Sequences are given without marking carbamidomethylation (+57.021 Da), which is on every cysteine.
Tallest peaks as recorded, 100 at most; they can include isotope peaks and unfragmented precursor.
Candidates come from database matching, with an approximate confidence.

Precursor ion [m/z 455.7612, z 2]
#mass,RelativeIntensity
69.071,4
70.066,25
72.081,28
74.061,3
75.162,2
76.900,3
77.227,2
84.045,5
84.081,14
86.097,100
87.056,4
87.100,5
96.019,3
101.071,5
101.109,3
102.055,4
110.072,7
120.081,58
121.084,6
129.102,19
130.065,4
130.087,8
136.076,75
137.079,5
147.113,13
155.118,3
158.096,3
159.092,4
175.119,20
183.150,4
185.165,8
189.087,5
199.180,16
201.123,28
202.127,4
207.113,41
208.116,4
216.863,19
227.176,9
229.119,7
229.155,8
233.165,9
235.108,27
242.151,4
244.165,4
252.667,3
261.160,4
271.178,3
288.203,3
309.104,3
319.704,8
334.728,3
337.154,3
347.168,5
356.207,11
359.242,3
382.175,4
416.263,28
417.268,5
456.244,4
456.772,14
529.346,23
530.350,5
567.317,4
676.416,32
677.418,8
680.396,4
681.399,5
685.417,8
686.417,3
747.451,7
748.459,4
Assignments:
ion	m/z
y1 +R	175.12
y2 +I	288.20
y3 +A	359.24
y4 +G	416.26
y5 +L	529.35
y6 +F	676.42
y7 +A	747.45
b2 +YA	235.11
b3 +F	382.18
y2-NH3	271.18
a2	207.11
internal-FL-CO	233.17
internal-LGA	242.15
internal-FL	261.16
immonium L/I	86.10
immonium F	120.08
immonium Y	136.08
immonium L/I 13C	87.10
immonium F 13C	121.08
immonium Y 13C	137.08
a2 13C	208.12
y4 13C	417.27
y5 13C	530.35
y6 13C	677.42
y7 13C	748.46
Top hit: YAFLGAIR
Match probability: 99%
Runners-up: none close
Modified residues: none; Molecular formula: C44H67N11O10; Calculated monoisotopic mass: 909.5072 Da; Share of listed intensity explained: 58%; Bonds covered: 7 of 7; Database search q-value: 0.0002; Measured neutral mass: 909.508 Da; Order taken from the database: none

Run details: Cleavage enzyme: trypsin. Which instrument and fragmentation? Q Exactive HF-X and HCD.